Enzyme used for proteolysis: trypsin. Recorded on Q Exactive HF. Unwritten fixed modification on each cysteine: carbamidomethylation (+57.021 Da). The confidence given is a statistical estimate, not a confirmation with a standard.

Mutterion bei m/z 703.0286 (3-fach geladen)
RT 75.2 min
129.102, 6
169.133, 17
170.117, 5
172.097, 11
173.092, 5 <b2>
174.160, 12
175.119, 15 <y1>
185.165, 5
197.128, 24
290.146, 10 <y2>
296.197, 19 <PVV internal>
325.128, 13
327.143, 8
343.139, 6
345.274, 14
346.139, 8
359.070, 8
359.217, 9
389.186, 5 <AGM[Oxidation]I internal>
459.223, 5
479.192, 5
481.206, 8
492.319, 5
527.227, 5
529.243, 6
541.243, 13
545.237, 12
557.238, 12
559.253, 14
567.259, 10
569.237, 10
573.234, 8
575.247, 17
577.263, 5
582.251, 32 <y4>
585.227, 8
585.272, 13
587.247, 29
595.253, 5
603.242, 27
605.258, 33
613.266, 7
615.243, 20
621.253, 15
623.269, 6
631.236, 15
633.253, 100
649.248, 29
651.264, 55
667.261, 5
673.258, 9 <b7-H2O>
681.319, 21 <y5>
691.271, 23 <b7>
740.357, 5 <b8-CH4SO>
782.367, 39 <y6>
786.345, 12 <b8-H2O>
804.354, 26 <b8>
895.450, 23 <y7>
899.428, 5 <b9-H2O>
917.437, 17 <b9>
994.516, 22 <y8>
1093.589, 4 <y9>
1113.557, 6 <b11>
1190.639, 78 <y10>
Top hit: TADQAGM[Oxidation]IIPVVITVYEDR (prob. 0.99)
Molecular formula: C92H151N23O31S; Calculated mass: 2106.0667 Da; Error: -1.3 ppm; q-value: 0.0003; Neutral mass: 2106.064 Da